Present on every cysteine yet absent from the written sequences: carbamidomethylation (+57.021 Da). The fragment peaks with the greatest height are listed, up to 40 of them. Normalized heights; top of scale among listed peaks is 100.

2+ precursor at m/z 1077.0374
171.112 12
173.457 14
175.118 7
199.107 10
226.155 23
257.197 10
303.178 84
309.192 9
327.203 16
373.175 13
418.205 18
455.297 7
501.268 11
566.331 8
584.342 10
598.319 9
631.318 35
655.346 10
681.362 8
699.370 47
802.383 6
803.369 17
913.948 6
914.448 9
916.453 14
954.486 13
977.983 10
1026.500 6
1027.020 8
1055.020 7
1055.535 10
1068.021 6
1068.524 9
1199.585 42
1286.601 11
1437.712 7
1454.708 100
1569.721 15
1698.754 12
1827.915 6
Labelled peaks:
171.112  a2
175.118  y1
199.107  b2
226.155  int(PK)
257.197  int(KK)
303.178  y3
309.192  b3-H2O
327.203  b3
373.175  int(KED)
418.205  y4
455.297  b4
501.268  int(KKED)
566.331  b5-H2O
584.342  b5
598.319  int(PKKED)
631.318  y6
681.362  b6-H2O
699.370  b6
803.369  y8
913.948  y17^2+
914.448  y17^2+ isotope
916.453  y9
954.486  b9
977.983  y18^2+
1026.500  y19^2+
1068.021  precursor-H2O^2+
1068.524  precursor-NH3^2+
1199.585  y11
1286.601  y12
1454.708  y14
1569.721  y15
1698.754  y16
Proposed peptide: TPKKEDPASPWLGDNVN(deam)AGR
Confidence: 99%
Formula: C93H145N27O32
Calculated monoisotopic mass: 2152.0549 Da
Mass error: +2.5 ppm
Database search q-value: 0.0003
Source protein: Major outer membrane protein (HMPREF0397_1003, D5RCR8)
Measured neutral mass: 2152.060 Da
Residues the ladder does not order: P7-A8, P10-W11, G13-D14, N15-V16, A18-G19

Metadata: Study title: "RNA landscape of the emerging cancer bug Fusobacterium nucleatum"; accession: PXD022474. The sample material stems from Fusobacterium nucleatum subsp. nucleatum ATCC 23726. Proteins alkylated, acetone precipitated and trypsin digested; peptides desalted and analysed by nano LC-MS/MS on an Orbitrap Fusion with PicoView ion source. The sample: strain: ATCC 23726. Proteolytic enzyme: trypsin. Run on Orbitrap Fusion, fragmented with HCD.